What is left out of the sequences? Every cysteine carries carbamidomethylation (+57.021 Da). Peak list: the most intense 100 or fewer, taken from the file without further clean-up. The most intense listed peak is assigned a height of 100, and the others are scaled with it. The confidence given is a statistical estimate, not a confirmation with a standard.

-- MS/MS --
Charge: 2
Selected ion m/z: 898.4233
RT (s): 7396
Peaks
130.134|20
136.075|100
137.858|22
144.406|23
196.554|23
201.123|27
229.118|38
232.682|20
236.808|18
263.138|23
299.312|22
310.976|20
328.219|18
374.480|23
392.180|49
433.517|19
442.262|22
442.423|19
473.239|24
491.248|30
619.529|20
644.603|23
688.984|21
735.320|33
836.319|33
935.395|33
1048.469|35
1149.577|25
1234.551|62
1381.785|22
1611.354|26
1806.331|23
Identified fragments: 136.08 (Imm-Y), 1234.55 (y11), 392.18 (b3), 229.12 (b2), 1048.47 (y10), 836.32 (y8), 935.40 (y9), 491.25 (b4), 201.12 (a2), 473.24 (b4-H2O), 263.14 (internal-VY)
Candidates:
1. EVYVAWLVDDDAADSK (confidence 90%)
Mods: none
Elemental formula: C80H118N18O29
Monoisotopic mass: 1794.8312 Da
Matched intensity: 50%
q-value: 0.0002
Precursor neutral mass: 1794.832 Da

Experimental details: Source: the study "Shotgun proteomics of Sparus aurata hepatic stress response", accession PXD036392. The biological source of the sample is Sparus aurata. Experimental condition: material: liver; trial: hypoxia; time: 48 h. The digestion used trypsin. The data come from Q Exactive.